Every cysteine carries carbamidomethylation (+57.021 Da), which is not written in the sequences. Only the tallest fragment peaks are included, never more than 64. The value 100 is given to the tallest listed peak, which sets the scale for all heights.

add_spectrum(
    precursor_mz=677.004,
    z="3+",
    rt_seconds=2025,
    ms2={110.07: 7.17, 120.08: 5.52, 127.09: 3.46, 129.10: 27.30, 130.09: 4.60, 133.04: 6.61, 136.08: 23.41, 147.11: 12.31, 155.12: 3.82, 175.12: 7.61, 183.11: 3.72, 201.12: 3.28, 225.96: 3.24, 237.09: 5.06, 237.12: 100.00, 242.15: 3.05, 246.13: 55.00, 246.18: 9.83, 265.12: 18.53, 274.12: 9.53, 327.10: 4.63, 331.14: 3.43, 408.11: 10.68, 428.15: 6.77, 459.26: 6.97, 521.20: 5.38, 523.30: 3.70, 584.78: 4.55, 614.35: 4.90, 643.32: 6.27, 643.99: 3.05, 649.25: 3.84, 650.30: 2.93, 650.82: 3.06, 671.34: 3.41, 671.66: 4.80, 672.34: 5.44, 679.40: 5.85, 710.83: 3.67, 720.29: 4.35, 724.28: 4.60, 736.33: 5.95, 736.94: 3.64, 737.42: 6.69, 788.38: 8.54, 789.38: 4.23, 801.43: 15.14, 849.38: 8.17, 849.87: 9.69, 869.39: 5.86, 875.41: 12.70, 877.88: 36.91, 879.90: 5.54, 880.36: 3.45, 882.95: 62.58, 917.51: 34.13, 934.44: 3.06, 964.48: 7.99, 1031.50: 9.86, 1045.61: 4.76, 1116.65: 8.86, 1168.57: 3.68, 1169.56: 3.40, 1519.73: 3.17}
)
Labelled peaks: 120.08 (F immonium); 129.10 (y1-H2O); 130.09 (y1-NH3); 136.08 (Y immonium); 147.11 (y1); 237.12 (a2); 242.15 (int LQ); 246.18 (y2); 265.12 (b2); 327.10 (int YM[+31.9898]); 408.11 (int M[+31.9898]ED); 428.15 (b3); 459.26 (y8++); 523.30 (y9++); 643.32 (y16+++); 671.34 (p-NH3+++); 679.40 (y12++); 801.43 (y14++); 882.95 (y15++); 917.51 (y8); 964.48 (y16++); 1045.61 (y9); 1116.65 (y10)
Suggested sequence: TYM[+31.9898]EDLQAKPEFQAVVK
Estimated confidence: 90%
Modifications: dioxidation on M3
Elemental formula: C90H141N21O30S
Theoretical neutral mass: 2027.9874 Da
Backbone bonds with an ion: 9 of 16
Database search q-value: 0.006
Measured neutral mass: 2027.990 Da
Order not fixed by the main ion series: E4-D5, L6-Q7, P10-V15

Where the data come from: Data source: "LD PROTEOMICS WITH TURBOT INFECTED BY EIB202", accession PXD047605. This sample is of Scophthalmus maximus origin. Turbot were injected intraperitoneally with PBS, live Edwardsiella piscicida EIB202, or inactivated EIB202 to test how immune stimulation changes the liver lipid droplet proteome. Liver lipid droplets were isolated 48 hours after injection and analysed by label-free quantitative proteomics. Sample conditions: material: liver lipid droplets; time: 48 hours post-injection; treatment: PBS injection (control). Cleaved with trypsin. Spectra were acquired by HCD fragmentation; the instrument was Q Exactive HF.